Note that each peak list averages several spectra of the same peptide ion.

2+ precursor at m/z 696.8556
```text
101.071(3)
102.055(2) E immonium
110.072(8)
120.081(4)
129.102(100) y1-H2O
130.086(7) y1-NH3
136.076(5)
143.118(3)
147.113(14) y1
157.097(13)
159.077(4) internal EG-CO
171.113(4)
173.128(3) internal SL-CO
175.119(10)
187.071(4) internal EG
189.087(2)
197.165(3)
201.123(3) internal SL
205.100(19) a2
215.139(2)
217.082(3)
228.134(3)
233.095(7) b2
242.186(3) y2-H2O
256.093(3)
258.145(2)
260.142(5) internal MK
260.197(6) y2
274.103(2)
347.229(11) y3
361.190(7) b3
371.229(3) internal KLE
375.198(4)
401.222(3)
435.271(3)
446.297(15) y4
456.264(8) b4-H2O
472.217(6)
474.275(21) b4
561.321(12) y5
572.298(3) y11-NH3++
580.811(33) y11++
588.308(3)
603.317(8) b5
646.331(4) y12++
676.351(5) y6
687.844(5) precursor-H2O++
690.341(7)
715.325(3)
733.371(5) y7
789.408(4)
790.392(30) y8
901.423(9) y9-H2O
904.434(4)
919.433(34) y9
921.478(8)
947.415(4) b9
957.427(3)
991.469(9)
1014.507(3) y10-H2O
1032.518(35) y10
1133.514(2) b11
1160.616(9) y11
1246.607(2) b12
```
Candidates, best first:
- TMKLEGGN(+0.98)DVSLK, probability 99%
Mods: deamidation on N8 | From protein: Pyruvate kinase I (pykF, P0AD61) | Protein positions: 74-86 | Order not fixed by the main ion series: none

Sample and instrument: Organism of origin: Escherichia coli. The data were collected using HCD fragmentation.